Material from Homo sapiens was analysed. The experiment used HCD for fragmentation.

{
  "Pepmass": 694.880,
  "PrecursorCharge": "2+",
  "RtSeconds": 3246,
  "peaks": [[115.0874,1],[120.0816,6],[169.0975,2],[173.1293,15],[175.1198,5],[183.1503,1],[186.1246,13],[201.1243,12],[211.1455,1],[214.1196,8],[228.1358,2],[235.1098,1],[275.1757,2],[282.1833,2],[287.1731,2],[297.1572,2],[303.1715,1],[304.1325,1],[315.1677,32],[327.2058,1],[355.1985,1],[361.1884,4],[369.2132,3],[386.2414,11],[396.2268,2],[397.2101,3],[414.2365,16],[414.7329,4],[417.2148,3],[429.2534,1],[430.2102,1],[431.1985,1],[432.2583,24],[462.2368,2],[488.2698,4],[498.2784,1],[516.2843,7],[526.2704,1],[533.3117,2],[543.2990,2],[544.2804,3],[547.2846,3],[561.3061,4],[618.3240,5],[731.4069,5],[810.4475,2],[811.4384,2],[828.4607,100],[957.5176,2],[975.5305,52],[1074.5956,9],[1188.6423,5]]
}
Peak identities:
m/z 175.1198: y1+
m/z 432.2583: y4+
m/z 547.2846: y5+
m/z 618.3240: y6+
m/z 731.4069: y7+
m/z 828.4607: y8+
m/z 414.7329: y8++
m/z 975.5305: y9+
m/z 488.2698: y9++
m/z 1074.5956: y10+
m/z 1188.6423: y11+
m/z 201.1243: b2+
m/z 315.1677: b3+
m/z 414.2365: b4+
m/z 561.3061: b5+
m/z 810.4475: y8-H2O+
m/z 811.4384: y8-NH3+
m/z 297.1572: b3-H2O+
m/z 396.2268: b4-H2O+
m/z 397.2101: b4-NH3+
m/z 543.2990: b5-H2O+
m/z 544.2804: b5-NH3+
m/z 173.1293: a2+
m/z 287.1731: a3+
m/z 386.2414: a4+
m/z 533.3117: a5+
m/z 183.1503: int PL-CO
m/z 186.1246: int NV-CO
m/z 211.1455: int PL
m/z 214.1196: int NV
m/z 228.1358: int LN
m/z 282.1833: int PLA
m/z 327.2058: int LNV
m/z 361.1884: int NVF
m/z 429.2534: int FPLA
m/z 120.0816: imm F
Rank 1: SLNVFPLADGTVR
Match probability: 90%
Modifications: none | Molecular formula: C62H101N17O19 | Monoisotopic mass: 1387.7460 Da | Explained intensity: 92% | Protein match: C-Jun-amino-terminal kinase-interacting protein 3 (MAPK8IP3, Q9UPT6) | Position in protein: 207-219 | Order not fixed by the main ion series: S1-L2, G10-V12